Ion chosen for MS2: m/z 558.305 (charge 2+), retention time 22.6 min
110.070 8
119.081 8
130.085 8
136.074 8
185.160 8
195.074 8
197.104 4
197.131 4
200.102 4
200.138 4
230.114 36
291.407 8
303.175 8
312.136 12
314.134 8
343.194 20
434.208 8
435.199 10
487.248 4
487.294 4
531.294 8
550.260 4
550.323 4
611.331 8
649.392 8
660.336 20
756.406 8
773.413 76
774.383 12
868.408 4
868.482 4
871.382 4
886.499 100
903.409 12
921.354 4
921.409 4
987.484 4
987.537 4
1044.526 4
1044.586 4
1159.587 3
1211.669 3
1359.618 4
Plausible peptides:
  TQILEVEQR: secure, 99%
Molecular formula: C47H82N14O17
Monoisotopic mass: 1114.5982 Da
Bond coverage: 5 of 8
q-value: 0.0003
Protein match: Myosin-9 isoform X1 (LOC101513296, A0A3Q7YFX4)
Protein positions: 293-301
Protein's organism: Cicer arietinum
Stretches of unproven order: T1-Q2, V6-E7, Q8-R9
Fragment matches:
| m/z | ion |
|---|---|
| 886.499 | y(7) |
| 773.413 | y(6) |
| 230.114 | b(2) |
| 343.194 | b(3) |
| 660.336 | y(5) |
| 303.175 | y(2) |
| 531.294 | y(4) |
| 868.482 | y(7)-H2O |

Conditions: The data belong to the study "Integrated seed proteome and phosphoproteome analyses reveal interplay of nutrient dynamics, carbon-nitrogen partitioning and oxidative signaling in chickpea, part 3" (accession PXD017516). The biological material was derived from Cicer arietinum. Enzyme used for proteolysis: trypsin. Spectra from TripleTOF 6600.